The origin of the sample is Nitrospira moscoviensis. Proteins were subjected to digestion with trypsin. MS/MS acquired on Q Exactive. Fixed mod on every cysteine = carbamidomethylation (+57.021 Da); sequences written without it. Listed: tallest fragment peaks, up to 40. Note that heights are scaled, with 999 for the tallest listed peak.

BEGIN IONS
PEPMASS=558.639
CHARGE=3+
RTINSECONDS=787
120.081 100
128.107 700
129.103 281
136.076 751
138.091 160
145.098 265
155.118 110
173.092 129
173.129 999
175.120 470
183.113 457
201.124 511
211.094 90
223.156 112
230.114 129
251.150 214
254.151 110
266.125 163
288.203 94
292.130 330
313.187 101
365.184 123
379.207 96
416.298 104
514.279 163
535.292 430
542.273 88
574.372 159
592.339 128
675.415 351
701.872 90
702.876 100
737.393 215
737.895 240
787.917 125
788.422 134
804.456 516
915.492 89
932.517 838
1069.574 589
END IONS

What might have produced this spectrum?
VTAGYLHQETGTKLR 99%

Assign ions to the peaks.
{"imm(Y)": 136.076, "internal-TA-CO": 145.098, "internal-TA": 173.092, "a2": 173.129, "y1": 175.120, "b2-H2O": 183.113, "b2": 201.124, "internal-LH-CO": 223.156, "internal-TAG": 230.114, "internal-LH": 251.150, "b3-H2O": 254.151, "internal-HQ": 266.125, "y2": 288.203, "internal-AGY": 292.130, "internal-LHQ": 379.207, "y3": 416.298, "y9^2": 535.292, "internal-YLHQ": 542.273, "y5": 574.372, "y6": 675.415, "y12^2": 701.872, "y13^2": 737.393, "y13^2 iso1": 737.895, "y14^2": 787.917, "y14^2 iso1": 788.422, "y7": 804.456, "y8-NH3": 915.492, "y8": 932.517, "y9": 1069.574}

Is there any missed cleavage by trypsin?
1 found, after K13.

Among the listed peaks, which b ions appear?
b2.

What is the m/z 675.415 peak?
It is y6 at m/z 675.415: the last 6 residues (TGTKLR), charge 1+.